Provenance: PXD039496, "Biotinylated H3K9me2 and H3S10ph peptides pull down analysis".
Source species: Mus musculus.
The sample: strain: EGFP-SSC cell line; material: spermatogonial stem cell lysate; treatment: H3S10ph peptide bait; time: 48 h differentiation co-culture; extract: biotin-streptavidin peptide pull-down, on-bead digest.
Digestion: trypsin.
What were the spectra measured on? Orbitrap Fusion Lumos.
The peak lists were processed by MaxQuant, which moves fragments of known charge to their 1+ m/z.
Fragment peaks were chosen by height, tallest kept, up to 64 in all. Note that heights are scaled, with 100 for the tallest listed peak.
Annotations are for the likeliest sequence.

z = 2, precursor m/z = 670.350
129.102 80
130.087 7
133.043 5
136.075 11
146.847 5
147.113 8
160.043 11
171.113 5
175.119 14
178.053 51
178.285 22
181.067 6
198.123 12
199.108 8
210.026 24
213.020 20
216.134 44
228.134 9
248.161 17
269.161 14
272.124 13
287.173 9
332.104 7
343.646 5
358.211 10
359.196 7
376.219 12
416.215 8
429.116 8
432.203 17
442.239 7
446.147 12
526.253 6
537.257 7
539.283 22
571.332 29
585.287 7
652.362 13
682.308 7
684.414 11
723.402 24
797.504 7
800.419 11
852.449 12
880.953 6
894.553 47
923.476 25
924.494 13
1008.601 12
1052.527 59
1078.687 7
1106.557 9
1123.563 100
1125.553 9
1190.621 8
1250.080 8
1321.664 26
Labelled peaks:
129.102 → y1-H2O
130.087 → y1-NH3
133.043 → a1
147.113 → y1
332.104 → b3
358.211 → y3
429.116 → b4-NH3
446.147 → b4
571.332 → y5
684.414 → y6
797.504 → y7
894.553 → y8
1008.601 → y9
Best candidate: C[Carbamidomethyl]GNNPLIGRPNK (confident)
PTMs: carbamidomethylation on C1
Formula: C55H94N20O17S
Calculated mass: 1338.6827 Da
Explained intensity: 25%
Bonds covered: 7 of 11
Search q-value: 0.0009
Neutral mass: 1338.685 Da
Residues the ladder does not order: C1-N3, G8-R9, P10-N11
Probably co-isolated: SKAEAEALYQTK [z=2] - b2 216.134, y2 248.161, b3 287.173, y3 376.219, b4 416.215, y4 539.283, y6 723.402, b8 800.419, y7 852.449, y9 1052.527, y10 1123.563